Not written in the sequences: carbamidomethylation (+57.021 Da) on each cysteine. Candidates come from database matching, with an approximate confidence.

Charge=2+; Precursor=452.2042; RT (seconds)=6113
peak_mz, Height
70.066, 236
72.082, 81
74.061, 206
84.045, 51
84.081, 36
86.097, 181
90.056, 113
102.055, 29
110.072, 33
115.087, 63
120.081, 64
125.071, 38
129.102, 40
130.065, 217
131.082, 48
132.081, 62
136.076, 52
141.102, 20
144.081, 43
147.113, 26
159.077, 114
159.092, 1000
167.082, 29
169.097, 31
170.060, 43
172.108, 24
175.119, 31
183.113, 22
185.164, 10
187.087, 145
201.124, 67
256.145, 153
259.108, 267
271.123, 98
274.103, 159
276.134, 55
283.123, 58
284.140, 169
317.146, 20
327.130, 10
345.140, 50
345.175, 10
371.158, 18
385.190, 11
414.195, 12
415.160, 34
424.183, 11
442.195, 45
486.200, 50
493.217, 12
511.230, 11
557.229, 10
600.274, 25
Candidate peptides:
* TGDAPWWA	99%
PTMs: none; Chemical formula: C43H54N10O12; Intensity explained: 55%; Cleavages seen: 6 of 7; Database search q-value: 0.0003; Order taken from the database: T1-G2
Marked peaks:
y1: 90.06
y2: 276.13
b2: 159.08
b3: 274.10
b4: 345.14
b5: 442.20
b4-H2O: 327.13
b5-H2O: 424.18
a1: 74.06
a2: 131.08
a4: 317.15
a5: 414.20
internal AP-CO: 141.10
internal AP: 169.10
internal PW-CO: 256.15
internal PW: 284.14
imm(P): 70.07
imm(W): 159.09

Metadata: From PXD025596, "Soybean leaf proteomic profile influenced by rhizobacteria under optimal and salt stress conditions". Sample: Glycine max. Conditions of this sample: material: leaf; setting: growth chamber, vermiculite; time: 28 days after planting. Proteins were proteolysed with trypsin. The experiment used Q Exactive HF as its mass spectrometer.